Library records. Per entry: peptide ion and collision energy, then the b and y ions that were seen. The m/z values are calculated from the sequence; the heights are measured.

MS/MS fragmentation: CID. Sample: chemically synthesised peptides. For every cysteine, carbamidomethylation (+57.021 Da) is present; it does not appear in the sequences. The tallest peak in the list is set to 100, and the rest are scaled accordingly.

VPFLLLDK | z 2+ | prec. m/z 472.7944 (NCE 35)
197.128 4 b2
244.658 2 y4++
262.140 1 y2
344.197 1 b3
375.224 6 y3
423.260 100 y7++
457.281 2 b4
488.308 5 y4
601.392 5 y5
748.460 18 y6
798.476 2 b7
845.513 9 y7

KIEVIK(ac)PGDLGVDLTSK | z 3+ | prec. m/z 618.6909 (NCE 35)
234.145 3 y2
335.193 4 y3
371.229 2 b3
377.247 45 b6++
416.742 8 y8++
425.773 2 b7++
448.277 5 y4
454.284 4 b8++
470.297 7 b4
502.767 1 y10++
511.798 16 b9++
551.293 100 y11++
563.304 21 y5
568.340 91 b10++
583.381 50 b5
596.850 16 b11++
636.346 70 y12++
646.385 15 b12++
662.372 16 y6
692.888 6 y13++
703.898 5 b13++
719.393 85 y7
742.422 3 y14++
753.487 65 b6
760.440 7 b14++
806.943 1 y15++
810.964 11 b15++
832.477 12 y8
854.480 3 b16++
863.485 1 y16++
907.561 1 b8
947.504 3 y9
1004.526 3 y10
1022.588 13 b9
1101.579 42 y11
1192.694 1 b11

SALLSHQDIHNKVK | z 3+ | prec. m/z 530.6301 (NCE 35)
159.076 4 b2
272.160 15 b3
313.193 6 y5++
369.735 54 y6++
385.245 5 b4
426.714 1 b8++
427.248 3 y7++
472.277 28 b5
483.256 2 b9++
488.319 7 y4
491.277 5 y8++
551.786 5 b10++
559.807 16 y9++
603.323 84 y10++
608.807 2 b11++
609.336 2 b6
625.378 6 y5
659.865 84 y11++
672.855 3 b12++
716.407 100 y12++
722.389 19 b13++
737.394 1 b7
738.462 2 y6
751.926 5 y13++
852.421 32 b8
853.489 14 y7
965.505 3 b9

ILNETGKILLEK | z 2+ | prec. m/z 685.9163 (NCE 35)
227.175 26 b2
276.155 18 y2
372.255 1 y6++
389.239 50 y3
400.766 4 y7++
451.289 1 y8++
470.261 2 b4
502.324 48 y4
515.811 4 y9++
571.309 3 b5
572.832 46 y10++
612.864 4 b11++
615.408 45 y5
628.330 46 b6
629.374 100 y11++
756.425 21 b7
800.524 2 y7
869.509 32 b8
901.572 1 y8
982.593 38 b9
1030.614 1 y9
1095.677 29 b10
1144.657 88 y10
1224.720 23 b11
1257.741 4 y11

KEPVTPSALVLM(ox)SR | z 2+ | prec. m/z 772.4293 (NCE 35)
258.145 5 b2
262.151 2 y2
355.198 1 b3
370.203 1 b7++
409.186 8 y3
454.266 6 b4
495.276 10 y9++
511.798 1 b10++
522.270 9 y4
545.800 13 y10++
555.314 17 b5
568.340 1 b11++
595.334 3 y11++
621.339 10 y5
641.857 2 b12++
643.860 66 y12++
685.373 1 b13++
708.382 19 y13++
734.423 8 y6
739.398 4 b7
805.460 4 y7
810.436 2 b8
892.492 4 y8
923.520 3 b9
989.545 100 y9
1022.588 4 b10
1090.593 32 y10
1135.672 2 b11
1189.661 5 y11
1282.708 2 b12
1286.714 54 y12
1415.756 4 y13

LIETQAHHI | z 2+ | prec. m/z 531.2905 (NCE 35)
227.175 19 b2
269.161 8 y2
353.685 3 y6++
356.218 7 b3
406.220 12 y3
418.206 46 y7++
457.266 11 b4
465.743 35 b8++
474.749 44 y8++
477.257 23 y4
585.324 4 b5
605.315 11 y5
656.361 4 b6
706.363 41 y6
793.420 8 b7
835.406 100 y7
930.479 9 b8
948.490 3 y8

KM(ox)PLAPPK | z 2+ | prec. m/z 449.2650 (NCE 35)
147.113 4 y1
244.166 11 y2
276.138 20 b2
311.700 3 y6++
327.686 12 b6++
341.218 49 y3
376.212 5 b7++
385.217 24 y7++
412.255 11 y4
486.274 3 b4
525.340 2 y5
557.312 34 b5
622.392 100 y6
654.364 9 b6
751.417 4 b7
769.428 49 y7

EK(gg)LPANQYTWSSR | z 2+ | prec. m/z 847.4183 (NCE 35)
262.151 1 y2
349.183 7 y3
372.188 9 b2
384.206 2 b6++
485.272 25 b3
535.262 12 y4
605.286 2 y10++
636.310 12 y5
653.362 2 b5
661.828 7 y11++
767.405 2 b6
782.897 7 y12++
799.373 13 y6
895.463 2 b7
927.432 8 y7
1041.475 10 y8
1058.526 2 b8
1112.512 3 y9
1159.574 2 b9
1209.565 100 y10
1322.649 15 y11
1345.654 2 b10
1432.686 1 b11

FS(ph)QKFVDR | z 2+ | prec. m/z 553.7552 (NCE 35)
175.119 42 y1
290.146 12 y2
315.074 6 b2
332.692 1 y5++
359.652 1 b5++
389.214 20 y3
396.722 14 y6++
409.186 2 b6++
443.133 3 b3
466.699 3 b7++
480.221 9 y7++
536.283 100 y4
571.228 6 b4
664.378 26 y5
718.296 4 b5
792.436 11 y6
817.364 9 b6
932.391 19 b7
959.435 1 y7

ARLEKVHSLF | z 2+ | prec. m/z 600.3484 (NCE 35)
228.146 2 b2
279.170 2 y2
341.230 2 b3
349.221 1 b6++
417.751 37 b7++
430.237 2 y7++
461.267 22 b8++
470.272 12 b4
486.779 22 y8++
503.261 40 y4
517.809 100 b9++
564.830 6 y9++
697.436 15 b6
730.425 5 y6
834.494 15 b7
859.467 1 y7
921.526 3 b8
972.551 2 y8
1034.611 4 b9